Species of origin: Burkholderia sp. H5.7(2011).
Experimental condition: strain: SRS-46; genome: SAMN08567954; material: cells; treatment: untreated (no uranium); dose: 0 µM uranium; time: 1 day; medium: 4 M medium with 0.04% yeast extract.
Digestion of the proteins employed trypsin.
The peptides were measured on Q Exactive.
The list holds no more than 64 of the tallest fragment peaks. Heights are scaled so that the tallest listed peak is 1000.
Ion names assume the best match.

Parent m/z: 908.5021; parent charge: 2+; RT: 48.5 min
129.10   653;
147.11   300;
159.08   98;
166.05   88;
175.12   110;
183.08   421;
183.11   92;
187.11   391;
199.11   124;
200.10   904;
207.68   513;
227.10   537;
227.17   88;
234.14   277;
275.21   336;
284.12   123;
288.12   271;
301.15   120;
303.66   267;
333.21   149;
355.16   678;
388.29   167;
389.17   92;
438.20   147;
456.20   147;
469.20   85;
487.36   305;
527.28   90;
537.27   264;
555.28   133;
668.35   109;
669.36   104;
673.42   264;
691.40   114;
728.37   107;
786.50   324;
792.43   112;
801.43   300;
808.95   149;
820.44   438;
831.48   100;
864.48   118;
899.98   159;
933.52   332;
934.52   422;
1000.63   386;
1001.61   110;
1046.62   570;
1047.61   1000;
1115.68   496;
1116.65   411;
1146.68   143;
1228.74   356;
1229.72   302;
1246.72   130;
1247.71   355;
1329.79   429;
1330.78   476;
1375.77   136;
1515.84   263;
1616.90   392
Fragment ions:
| m/z | ion |
|---|---|
| 200.10 | b2 |
| 129.10 | y1-H2O |
| 1329.79 | y11 |
| 183.08 | b2-NH3 |
| 1616.90 | y14 |
| 1000.63 | y8 |
| 1228.74 | y10 |
| 275.21 | y2 |
| 786.50 | y6 |
| 487.36 | y4 |
| 147.11 | y1 |
| 288.12 | internal TGE |
| 673.42 | y5 |
| 1515.84 | y13 |
| 388.29 | y3 |
| 899.98 | p-NH3^2 |
| 808.95 | y14^2 |
| 284.12 | b3-NH3 |
| 301.15 | b3 |
| 389.17 | internal TGET |
| 469.20 | b5-H2O |
Best hit: AQTGETLDTLLE[+57.0215]VIKK, 90%
Modified residues: carbamidomethylation on E12; Explained intensity: 38%; Cleavages seen: 11 of 15; Observed mass: 1814.990 Da; Stretches of unproven order: A1-Q2, G4-E5, L7-D8, T9-L10